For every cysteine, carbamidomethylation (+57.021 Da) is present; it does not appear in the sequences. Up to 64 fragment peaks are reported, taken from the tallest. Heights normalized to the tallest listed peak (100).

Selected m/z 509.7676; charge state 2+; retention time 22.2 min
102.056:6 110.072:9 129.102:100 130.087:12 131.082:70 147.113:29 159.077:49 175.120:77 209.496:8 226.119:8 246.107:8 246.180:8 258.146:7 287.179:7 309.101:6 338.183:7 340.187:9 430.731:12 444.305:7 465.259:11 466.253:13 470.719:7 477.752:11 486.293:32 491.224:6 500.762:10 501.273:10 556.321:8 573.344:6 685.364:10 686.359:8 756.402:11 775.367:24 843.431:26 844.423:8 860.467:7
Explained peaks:
y1: 175.120
a2: 131.082
b2: 159.077
y7-NH3: 843.431
y8²⁺: 466.253
y7²⁺: 430.731
y6-NH3: 756.402
y5-NH3: 685.364
precursor-H2O²⁺: 500.762
b8: 844.423
b3: 246.107
y4-NH3: 556.321
y7: 860.467
y3: 444.305
y4²⁺: 287.179
immonium E: 102.056
y4: 573.344
Candidate: SASAEELRR (confidence 99%)
Chemical formula: C40H71N15O16
Calculated mass: 1017.5203 Da
Protein: Apolipoprotein L3 (APOL3, O95236)
Protein positions: 369-377
Protein's organism: Homo sapiens
Residues the ladder does not order: A4-E5, L7-R8

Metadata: The analysed material came from Homo sapiens. Conditions of this sample: run type: fraction series; material: kidney cortex biopsy, pooled; fraction: gel slice 16. The peptides result from digestion with trypsin. Analysis was carried out on Q Exactive HF.